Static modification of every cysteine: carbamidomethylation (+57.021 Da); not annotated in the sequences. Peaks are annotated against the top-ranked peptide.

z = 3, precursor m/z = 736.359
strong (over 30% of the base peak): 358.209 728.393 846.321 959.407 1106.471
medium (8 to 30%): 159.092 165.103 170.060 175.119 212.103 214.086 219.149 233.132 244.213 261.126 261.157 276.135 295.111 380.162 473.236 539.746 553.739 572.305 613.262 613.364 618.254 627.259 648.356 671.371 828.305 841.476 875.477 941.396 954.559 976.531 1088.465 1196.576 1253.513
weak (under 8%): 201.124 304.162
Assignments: 212.103 (PN internal), 233.132 (M[+15.9949]L-CO internal), 261.126 (M[+15.9949]L internal), 261.157 (y_2), 295.111 (FM[+15.9949] internal), 358.209 (y_3), 473.236 (y_4), 553.739 (b_9++), 572.305 (y_5), 618.254 (b_10-H2O++), 627.259 (b_10++), 671.371 (y_6), 728.393 (y_7), 828.305 (b_7-H2O), 841.476 (y_8), 846.321 (b_7), 941.396 (b_8-H2O), 954.559 (y_9), 959.407 (b_8), 1088.465 (b_9-H2O), 1106.471 (b_9), 1253.513 (b_10)
Candidate: ETNRDDDLFM[+15.9949]LLGVVDPNK (prob. 99%)
PTMs: oxidation on M10
Molecular formula: C94H151N25O34S
Calculated monoisotopic mass: 2206.0576 Da
Explained intensity: 72%
Bond coverage: 11 of 18
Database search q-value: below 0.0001
Protein match: AP-2 complex subunit alpha (EHI_045710, A0A8U0WPP0)
Residues: 624-642
Species: Entamoeba histolytica
Order not shown by the fragments: E1-D7, N18-K19

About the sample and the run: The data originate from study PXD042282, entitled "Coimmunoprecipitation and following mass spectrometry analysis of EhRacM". The sample is from Entamoeba histolytica HM-1:IMSS. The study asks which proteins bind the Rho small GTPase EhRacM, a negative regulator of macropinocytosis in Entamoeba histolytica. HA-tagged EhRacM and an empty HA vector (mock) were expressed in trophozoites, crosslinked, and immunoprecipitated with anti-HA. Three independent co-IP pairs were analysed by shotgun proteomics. Experimental condition: strain: HM-1:IMSS; material: trophozoites; genotype: HA-EhRacM overexpression; treatment: DSP crosslinking; medium: BIS medium; extract: anti-HA co-immunoprecipitation eluate. The protease here was trypsin. The mass spectrometer was Orbitrap Fusion Lumos.